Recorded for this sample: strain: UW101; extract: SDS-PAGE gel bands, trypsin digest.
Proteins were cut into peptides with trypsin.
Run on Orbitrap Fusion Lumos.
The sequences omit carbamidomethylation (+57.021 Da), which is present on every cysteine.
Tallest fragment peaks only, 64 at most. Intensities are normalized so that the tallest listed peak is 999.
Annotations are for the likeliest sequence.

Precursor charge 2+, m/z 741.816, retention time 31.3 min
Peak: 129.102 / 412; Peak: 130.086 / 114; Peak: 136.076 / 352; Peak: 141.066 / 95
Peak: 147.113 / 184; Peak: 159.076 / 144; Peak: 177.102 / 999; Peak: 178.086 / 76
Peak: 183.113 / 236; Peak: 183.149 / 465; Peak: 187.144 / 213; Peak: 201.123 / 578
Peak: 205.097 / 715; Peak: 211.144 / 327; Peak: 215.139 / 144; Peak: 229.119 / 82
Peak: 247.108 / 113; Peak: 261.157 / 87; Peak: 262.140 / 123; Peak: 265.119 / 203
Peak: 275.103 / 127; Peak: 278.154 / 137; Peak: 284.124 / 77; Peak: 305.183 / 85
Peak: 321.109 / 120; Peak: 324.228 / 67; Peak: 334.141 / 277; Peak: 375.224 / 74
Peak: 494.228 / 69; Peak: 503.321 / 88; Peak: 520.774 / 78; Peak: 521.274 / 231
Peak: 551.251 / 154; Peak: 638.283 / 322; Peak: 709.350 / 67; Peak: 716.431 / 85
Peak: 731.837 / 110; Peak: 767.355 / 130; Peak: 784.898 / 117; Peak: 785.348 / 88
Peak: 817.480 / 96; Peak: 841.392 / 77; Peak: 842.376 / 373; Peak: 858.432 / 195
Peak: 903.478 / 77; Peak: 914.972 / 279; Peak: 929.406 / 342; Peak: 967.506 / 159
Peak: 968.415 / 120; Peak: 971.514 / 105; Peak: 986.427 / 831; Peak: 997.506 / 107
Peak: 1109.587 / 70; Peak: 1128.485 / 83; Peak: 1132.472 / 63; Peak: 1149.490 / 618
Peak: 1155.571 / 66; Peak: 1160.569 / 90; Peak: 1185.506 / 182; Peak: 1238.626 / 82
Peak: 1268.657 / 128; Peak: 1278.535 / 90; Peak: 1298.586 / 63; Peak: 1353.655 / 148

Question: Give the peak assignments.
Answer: y1-H2O+ 129.102, y1-NH3+ 130.086, imm Y 136.076, y1+ 147.113, a2+ 177.102, b2+ 205.097, y2+ 278.154, b3+ 334.141, y4+ 494.228, y5+ 551.251, y6+ 638.283, y7+ 785.348, y8+ 842.376, y9+ 929.406, y10-H2O+ 968.415, y10+ 986.427, y11-NH3+ 1132.472, y11+ 1149.490, y12+ 1278.535

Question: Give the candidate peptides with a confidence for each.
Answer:
1. GFEYGSGFSGSEMK | firm
Probable second peptide in the scan: GEPIIFSKDEEYTNVKLDK, charge 3, m/z 742.38; its peaks: y2+ 262.140, b3+ 284.124, y3+ 375.224, y4+ 503.321, y6+ 716.431, y7+ 817.480, y9+ 1109.587, y10+ 1238.626, y11+ 1353.655